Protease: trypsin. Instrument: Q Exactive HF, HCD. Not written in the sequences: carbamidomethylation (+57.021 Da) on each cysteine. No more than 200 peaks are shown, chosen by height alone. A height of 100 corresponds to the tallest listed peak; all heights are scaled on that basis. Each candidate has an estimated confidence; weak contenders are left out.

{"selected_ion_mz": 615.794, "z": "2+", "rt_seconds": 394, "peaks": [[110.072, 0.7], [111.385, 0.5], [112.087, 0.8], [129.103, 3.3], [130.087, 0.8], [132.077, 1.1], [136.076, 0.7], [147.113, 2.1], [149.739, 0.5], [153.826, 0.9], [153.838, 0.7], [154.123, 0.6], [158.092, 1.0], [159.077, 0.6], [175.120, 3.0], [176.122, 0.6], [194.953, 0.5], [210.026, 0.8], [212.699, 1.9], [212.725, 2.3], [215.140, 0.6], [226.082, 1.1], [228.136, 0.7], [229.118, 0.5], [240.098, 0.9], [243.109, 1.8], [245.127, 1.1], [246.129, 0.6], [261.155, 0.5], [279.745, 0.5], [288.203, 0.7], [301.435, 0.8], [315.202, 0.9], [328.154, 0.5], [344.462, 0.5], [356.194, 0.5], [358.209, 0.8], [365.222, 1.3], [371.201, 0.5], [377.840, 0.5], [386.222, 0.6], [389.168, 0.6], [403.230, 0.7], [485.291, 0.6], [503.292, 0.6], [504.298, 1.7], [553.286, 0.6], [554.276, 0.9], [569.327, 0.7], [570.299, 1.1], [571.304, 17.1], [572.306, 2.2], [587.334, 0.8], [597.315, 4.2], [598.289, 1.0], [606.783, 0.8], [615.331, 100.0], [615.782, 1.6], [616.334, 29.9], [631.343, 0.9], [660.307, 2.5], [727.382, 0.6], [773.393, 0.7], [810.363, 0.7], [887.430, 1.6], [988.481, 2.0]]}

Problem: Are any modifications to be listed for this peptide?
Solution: None to report.

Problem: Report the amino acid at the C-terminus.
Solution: K (lysine).

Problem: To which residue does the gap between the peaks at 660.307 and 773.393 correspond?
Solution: The spacing of 113.086 matches leucine or isoleucine (L/I), whose residue mass is 113.084.

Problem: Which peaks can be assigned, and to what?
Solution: y1-H2O (129.103); y1-NH3 (130.087); y1 (147.113); b2-NH3 (226.082); b2 (243.109); y2 (261.155); prec-H2O++ (606.783); y6 (660.307); y7 (773.393); y8 (887.430); y9 (988.481)

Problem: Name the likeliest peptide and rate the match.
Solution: NQTNIGNNNNK (99%)

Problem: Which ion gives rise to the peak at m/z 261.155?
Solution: The annotation at m/z 261.155 is y2, which stands for the last 2 residues (NK), charge 1+.

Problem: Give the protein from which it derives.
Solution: Poly [ADP-ribose] polymerase (parp3, Q7ZVB0), residues 72 to 82.